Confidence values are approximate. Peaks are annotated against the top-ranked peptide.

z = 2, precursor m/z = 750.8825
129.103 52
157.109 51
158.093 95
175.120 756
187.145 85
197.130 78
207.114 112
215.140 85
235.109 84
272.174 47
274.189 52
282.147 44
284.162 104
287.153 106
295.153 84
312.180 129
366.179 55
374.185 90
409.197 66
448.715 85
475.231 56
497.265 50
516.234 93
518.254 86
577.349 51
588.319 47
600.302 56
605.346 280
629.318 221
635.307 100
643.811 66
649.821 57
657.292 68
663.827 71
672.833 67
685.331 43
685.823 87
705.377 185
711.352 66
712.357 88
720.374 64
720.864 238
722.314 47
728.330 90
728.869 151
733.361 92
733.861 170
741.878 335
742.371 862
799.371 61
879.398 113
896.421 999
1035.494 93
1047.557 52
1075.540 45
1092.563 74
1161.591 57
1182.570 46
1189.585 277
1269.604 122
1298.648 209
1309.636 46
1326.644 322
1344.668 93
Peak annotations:
157.109,y1-H2O
158.093,y1-NH3
175.120,y1
187.145,a2
197.130,b2-H2O
207.114,SF-CO internal
215.140,b2
235.109,SF internal
284.162,b3-H2O
295.153,y2-NH3
312.180,y2
409.197,y3-NH3
448.715,y8(2+)
497.265,y4
518.254,y9-NH3(2+)
577.349,a5
588.319,b5-NH3
600.302,y10(2+)
605.346,b5
635.307,y11-NH3(2+)
643.811,y11(2+)
657.292,y5
663.827,b12(2+)
685.331,y12-H2O(2+)
685.823,y12-NH3(2+)
728.330,y6
741.878,p-H2O(2+)
742.371,p-NH3(2+)
799.371,y7
879.398,y8-NH3
896.421,y8
1035.494,y9-NH3
1075.540,b10
1161.591,a11
1182.570,y10-NH3
1189.585,b11
1269.604,y11-NH3
1298.648,a12
1326.644,b12
Peptide: LTSFRPAAC[Carbamidomethyl]ANHR
Conf.: 99%
Explained intensity: 74%
Backbone bonds with an ion: 10 of 12
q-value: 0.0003
Protein's organism: Homo sapiens
Precursor neutral mass: 1499.750 Da

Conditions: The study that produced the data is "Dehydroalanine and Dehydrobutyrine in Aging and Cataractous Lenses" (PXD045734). Organism of origin: Homo sapiens. The sample: material: lens fiber cells; extract: urea-insoluble fraction. The digest was prepared with trypsin. Fragmentation by HCD; spectra measured on Q Exactive.